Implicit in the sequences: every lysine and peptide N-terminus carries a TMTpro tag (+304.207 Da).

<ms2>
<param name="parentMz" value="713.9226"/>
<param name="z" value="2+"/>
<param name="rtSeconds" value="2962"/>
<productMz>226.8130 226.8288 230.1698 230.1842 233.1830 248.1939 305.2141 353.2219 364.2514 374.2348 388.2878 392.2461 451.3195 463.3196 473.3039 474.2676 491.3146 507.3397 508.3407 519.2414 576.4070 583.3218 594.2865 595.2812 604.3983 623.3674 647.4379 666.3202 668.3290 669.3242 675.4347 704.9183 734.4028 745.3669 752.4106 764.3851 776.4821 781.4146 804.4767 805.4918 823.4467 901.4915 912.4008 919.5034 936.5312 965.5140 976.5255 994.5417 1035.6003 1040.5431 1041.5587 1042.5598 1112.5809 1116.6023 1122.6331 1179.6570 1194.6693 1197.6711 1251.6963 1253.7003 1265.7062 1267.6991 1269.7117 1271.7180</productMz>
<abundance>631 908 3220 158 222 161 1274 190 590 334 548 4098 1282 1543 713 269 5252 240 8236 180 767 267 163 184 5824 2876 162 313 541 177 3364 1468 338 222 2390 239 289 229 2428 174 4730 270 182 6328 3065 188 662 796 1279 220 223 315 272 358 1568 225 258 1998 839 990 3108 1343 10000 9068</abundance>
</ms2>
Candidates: {"SVIAEDGK": 0.99}
Molecular formula: C50[13C]14H109N11[15N]4O20 | Error: -1.3 ppm | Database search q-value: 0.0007 | Precursor neutral mass: 1425.831 Da | Order taken from the database: none
Explained peaks: 305.2141: tag ion; 364.2514: a1; 392.2461: b1; 451.3195: y1; 463.3196: a2; 473.3039: b2-H2O; 491.3146: b2; 508.3407: y2; 576.4070: a3; 604.3983: b3; 623.3674: y3; 647.4379: a4; 675.4347: b4; 704.9183: precursor-H2O++; 734.4028: y4-H2O; 752.4106: y4; 776.4821: a5; 804.4767: b5; 823.4467: y5; 901.4915: b6-H2O; 919.5034: b6; 936.5312: y6; 976.5255: b7; 1035.6003: y7

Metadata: For digestion, trypsin was used. The data come from Orbitrap Fusion Lumos.